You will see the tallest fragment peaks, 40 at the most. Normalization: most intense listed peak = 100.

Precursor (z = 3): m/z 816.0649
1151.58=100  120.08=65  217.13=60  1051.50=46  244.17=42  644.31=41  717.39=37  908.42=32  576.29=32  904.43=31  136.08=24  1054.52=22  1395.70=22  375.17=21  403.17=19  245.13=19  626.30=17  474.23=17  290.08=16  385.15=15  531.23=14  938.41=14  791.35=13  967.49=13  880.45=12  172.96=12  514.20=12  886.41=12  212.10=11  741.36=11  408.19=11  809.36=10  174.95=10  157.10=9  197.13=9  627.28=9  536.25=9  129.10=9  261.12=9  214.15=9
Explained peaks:
y2 +PK: 244.17
y6: 717.39
y8 +SY: 967.49
y9 +S: 1054.52
y10 +P: 1151.58
y10^2: 576.29
y12 +PF: 1395.70
b4: 531.23
b5 +L: 644.31
b6 +P: 741.36
b7 +Y: 904.43
b8 +F: 1051.50
y1-H2O: 129.10
b3-NH3: 385.15
b4-NH3: 514.20
b5-H2O: 626.30
b5-NH3: 627.28
b7-H2O: 886.41
a2: 214.15
int. VP: 197.13
int. PN: 212.10
int. FP-CO: 217.13
int. FP: 245.13
int. PY: 261.12
int. C(cam)E: 290.08
int. YPN: 375.17
int. IC(cam)E: 403.17
int. PYF: 408.19
int. PNYV: 474.23
Imm-F: 120.08
Imm-Y: 136.08
What it could be:
#1 QIC(cam)ELPYFPFPSSYPNYVPK - 0.99
Mods: carbamidomethylation on C3
Formula: C118H164N24O31S
Theoretical neutral mass: 2445.1715 Da
Share of listed intensity explained: 86%
Bonds covered: 10 of 19
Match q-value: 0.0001
Protein match: indole-3-pyruvate monooxygenase (KIW84_031067, A0A9D5AZU3)
Residues: 69-88
Organism: Pisum sativum
Measured neutral mass: 2445.173 Da

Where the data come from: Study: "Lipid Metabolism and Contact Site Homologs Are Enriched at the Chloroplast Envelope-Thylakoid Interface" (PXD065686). Species sampled: Lathyrus oleraceus. The sample: material: chloroplast membrane fraction; extract: sucrose gradient membrane fraction, in-gel tryptic digest. The sample was digested using trypsin. Measurements were performed with Orbitrap Eclipse as the instrument.